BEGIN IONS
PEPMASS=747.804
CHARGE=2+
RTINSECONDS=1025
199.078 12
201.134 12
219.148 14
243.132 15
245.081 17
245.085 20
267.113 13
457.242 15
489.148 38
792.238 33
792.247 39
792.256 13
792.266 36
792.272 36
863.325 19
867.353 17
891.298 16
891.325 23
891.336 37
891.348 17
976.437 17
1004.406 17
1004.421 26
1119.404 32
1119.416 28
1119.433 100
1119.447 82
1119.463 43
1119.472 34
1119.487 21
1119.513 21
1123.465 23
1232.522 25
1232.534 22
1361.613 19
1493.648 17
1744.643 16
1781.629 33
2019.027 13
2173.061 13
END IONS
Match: HDGHDDDVIDIED
How sure: 0.90
PTMs: none
Formula: C60H87N17O28
Calculated mass: 1493.5906 Da
Share of listed intensity explained: 19%
Bonds covered: 5 of 12
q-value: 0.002
Protein match: Calnexin (CANX, P27824)
Location: 21-33
Stretches of unproven order: H1-D7, E12-D13
What each peak is: 792.256 is b7; 863.325 is a8; 891.325 is b8; 1004.406 is b9; 1119.433 is b10; 1232.522 is b11

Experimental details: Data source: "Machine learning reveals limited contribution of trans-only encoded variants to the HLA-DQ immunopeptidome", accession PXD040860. Sample species: Homo sapiens. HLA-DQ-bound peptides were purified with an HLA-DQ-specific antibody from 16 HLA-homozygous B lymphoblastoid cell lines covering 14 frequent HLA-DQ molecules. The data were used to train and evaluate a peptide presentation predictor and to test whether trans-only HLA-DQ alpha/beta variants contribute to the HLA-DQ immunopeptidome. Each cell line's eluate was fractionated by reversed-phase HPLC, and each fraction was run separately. Experimental condition: run type: fraction series; strain: IHW09100; material: HLA-homozygous B lymphoblastoid cells; medium: RPMI with 15% fetal bovine serum and sodium pyruvate; extract: HLA-DQ-bound peptides (SPVL3 antibody affinity eluate); fraction: RP-HPLC fraction 18. A protease was not used on the sample before the peptides were measured. The instrument was TripleTOF 5600.